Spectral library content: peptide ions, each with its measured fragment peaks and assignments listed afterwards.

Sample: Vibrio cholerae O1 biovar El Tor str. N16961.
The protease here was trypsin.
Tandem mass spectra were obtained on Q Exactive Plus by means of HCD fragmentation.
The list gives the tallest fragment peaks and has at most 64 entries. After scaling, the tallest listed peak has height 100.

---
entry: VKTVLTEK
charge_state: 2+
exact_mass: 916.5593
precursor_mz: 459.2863
moz: [101.071, 102.055, 110.071, 120.080, 129.102, 130.086, 131.117, 136.075, 147.112, 156.101, 157.133, 159.091, 173.127, 175.086, 175.118, 183.112, 183.148, 185.164, 186.122, 201.122, 211.142, 213.159, 214.118, 228.169, 229.117, 242.149, 244.164, 246.179, 258.144, 276.154, 314.206, 329.216, 331.176, 343.160, 347.228, 349.187, 377.201, 397.242, 401.237, 409.752, 472.273, 477.277, 489.311, 490.286, 526.280, 530.256, 544.285, 545.325, 576.352, 589.353, 616.339, 618.346, 633.317, 671.366, 672.393, 673.366, 675.307, 689.379, 690.396, 704.354, 800.412, 803.415, 818.398, 819.421]
int: [3, 5, 4, 3, 100, 8, 3, 6, 14, 3, 2, 4, 1, 1, 5, 4, 2, 17, 4, 65, 1, 4, 2, 10, 12, 3, 12, 3, 6, 3, 2, 1, 7, 6, 1, 5, 11, 3, 2, 5, 3, 6, 3, 9, 4, 1, 5, 8, 5, 10, 2, 2, 4, 3, 8, 6, 4, 25, 74, 18, 4, 3, 10, 3]
label: [null, "immonium E", null, null, "y1-H2O", "y1-NH3", null, null, "y1", null, null, null, null, null, null, null, null, null, null, null, "b2-NH3", null, null, "b2", null, null, null, null, "y2-H2O", "y2", "int TVL", "b3", null, null, null, null, "y3", null, "y7-NH3++", "y7++", "y4-H2O", null, null, "y4", null, null, null, null, null, "y5", null, null, null, null, "y6-H2O", "y6-NH3", null, null, "y6", null, null, null, null, null]
Confidence: secure, 99%

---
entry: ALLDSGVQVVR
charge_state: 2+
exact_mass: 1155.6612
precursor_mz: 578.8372
moz: [101.071, 110.071, 117.066, 120.080, 129.102, 130.065, 130.086, 132.080, 136.075, 143.117, 145.060, 147.112, 157.097, 157.133, 159.091, 175.118, 183.112, 185.128, 185.164, 186.087, 187.070, 187.143, 199.180, 201.123, 207.111, 215.137, 227.175, 229.117, 229.154, 232.092, 240.134, 268.128, 271.104, 345.223, 373.254, 383.154, 434.223, 454.183, 459.267, 501.312, 515.253, 549.253, 572.349, 600.385, 629.344, 657.401, 687.375, 712.310, 744.433, 758.412, 781.407, 813.357, 828.433, 841.449, 842.438, 859.459, 868.435, 873.437, 907.462, 912.442, 925.454, 941.524, 972.543, 999.423]
int: [9, 6, 7, 15, 51, 14, 10, 8, 20, 7, 17, 19, 11, 77, 50, 26, 6, 61, 6, 6, 6, 16, 13, 14, 10, 12, 7, 12, 8, 6, 11, 10, 7, 8, 7, 24, 7, 8, 20, 23, 10, 9, 26, 8, 7, 31, 39, 20, 78, 17, 17, 24, 9, 8, 7, 100, 12, 13, 9, 7, 13, 12, 78, 9]
label: ["immonium Q", null, "int SG-CO", null, "int GV-CO", null, null, null, null, null, "int SG", null, "int GV", "a2", null, "y1", null, "b2", null, null, null, null, "int LL-CO", "int LD-CO", null, null, "int LL", "int LD", null, null, null, null, null, null, "y3", null, null, null, null, "y4", null, null, null, "y5", null, "y6", null, null, "y7", null, null, null, null, "y8-H2O", "y8-NH3", "y8", null, null, null, null, null, null, "y9", null]
Confidence: secure, 99%

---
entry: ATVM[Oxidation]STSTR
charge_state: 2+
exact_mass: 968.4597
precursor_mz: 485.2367
moz: [145.098, 173.093, 173.129, 175.119, 464.243, 551.279, 634.312, 698.317, 733.378, 797.383]
int: [16, 16, 14, 13, 15, 100, 63, 94, 20, 55]
label: ["a2", "b2", null, "y1", "y4", "y5", "y6-CH4SO", "y6", null, "y7"]
Confidence: secure, 99%

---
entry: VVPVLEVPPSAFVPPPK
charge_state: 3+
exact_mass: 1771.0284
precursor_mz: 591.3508
moz: [120.080, 126.055, 129.102, 136.075, 147.112, 159.091, 169.133, 171.148, 173.127, 195.112, 197.128, 199.143, 201.123, 229.116, 243.133, 244.165, 264.134, 282.144, 286.138, 296.197, 310.176, 310.210, 322.186, 323.204, 327.129, 341.217, 342.198, 410.166, 411.260, 418.839, 420.259, 421.246, 425.239, 438.269, 439.255, 470.268, 500.246, 502.264, 509.786, 510.327, 518.794, 536.285, 537.340, 538.321, 566.365, 571.321, 581.305, 599.315, 635.358, 637.388, 684.404, 696.361, 736.453, 755.439, 798.410, 842.477, 852.449, 890.493, 921.515, 939.524, 954.497, 1018.566, 1019.558, 1036.577]
int: [22, 2, 8, 9, 2, 5, 21, 29, 4, 4, 22, 12, 10, 7, 9, 12, 2, 2, 7, 3, 3, 11, 8, 2, 2, 24, 10, 5, 4, 2, 4, 2, 2, 100, 43, 2, 7, 2, 4, 4, 11, 2, 7, 45, 5, 4, 4, 20, 6, 8, 5, 2, 4, 5, 14, 12, 2, 7, 2, 17, 10, 4, 4, 18]
label: ["immonium F", null, "y1-H2O", null, "y1", null, "int VP-CO", "a2", null, "int PP", "int VP", "b2", "int EV-CO", "int EV", "int LE", "y2", "int PPS-H2O", "int PPS", null, "b3", null, "int PVL", null, "y3-H2O", null, "y3", null, null, null, null, "y4-H2O", "y4-NH3", null, "y4", "int PVLE", "y9++", "int PPSAF", "int PSAFV", "y10-H2O++", null, "y10++", null, "y5", "int PVLEV", null, null, null, "int PPSAFV", null, "b6", "y6", null, "b7", "y7", null, "y8", null, null, "y9-H2O", "y9", null, "y10-H2O", "y10-NH3", "y10"]
Confidence: secure, 99%

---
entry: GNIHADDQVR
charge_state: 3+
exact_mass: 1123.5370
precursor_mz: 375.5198
moz: [101.071, 102.055, 107.049, 110.071, 116.070, 127.050, 129.066, 129.102, 130.086, 136.075, 147.113, 155.045, 158.092, 166.061, 172.072, 173.128, 175.119, 181.096, 183.112, 201.123, 209.103, 219.621, 220.616, 228.133, 234.123, 240.134, 246.154, 251.150, 254.160, 257.161, 258.143, 263.103, 274.186, 311.171, 320.170, 331.140, 334.672, 343.188, 348.166, 359.165, 367.245, 385.217, 390.208, 402.245, 405.187, 420.700, 476.222, 482.234, 500.241, 505.281, 517.273, 539.262, 583.193, 589.295, 591.246, 602.332, 632.304, 668.292, 686.309, 703.335, 706.281, 713.322, 723.305, 840.394]
int: [11, 6, 6, 64, 7, 32, 6, 43, 15, 14, 23, 11, 12, 11, 13, 11, 100, 6, 9, 6, 6, 6, 6, 6, 10, 11, 8, 14, 8, 10, 11, 7, 44, 13, 8, 11, 8, 23, 8, 7, 7, 51, 14, 26, 13, 27, 8, 6, 7, 7, 17, 7, 6, 6, 12, 17, 16, 6, 7, 52, 7, 6, 7, 7]
label: ["immonium Q", null, null, "immonium H", null, null, null, null, null, null, null, "b2-NH3", "y1-NH3", null, "b2", null, "y1", null, null, null, "int HA", null, null, "int NI", null, null, null, "int IH", null, "a3", null, null, "y2", null, null, null, null, null, null, null, null, "y3-NH3", null, "y3", "b4-NH3", "y7++", "b5-NH3", null, "y4-NH3", null, "y4", null, null, null, "b6-NH3", null, "y5", null, "y6-NH3", "y6", "b7-NH3", null, "b7", "y7"]
Confidence: secure, 99%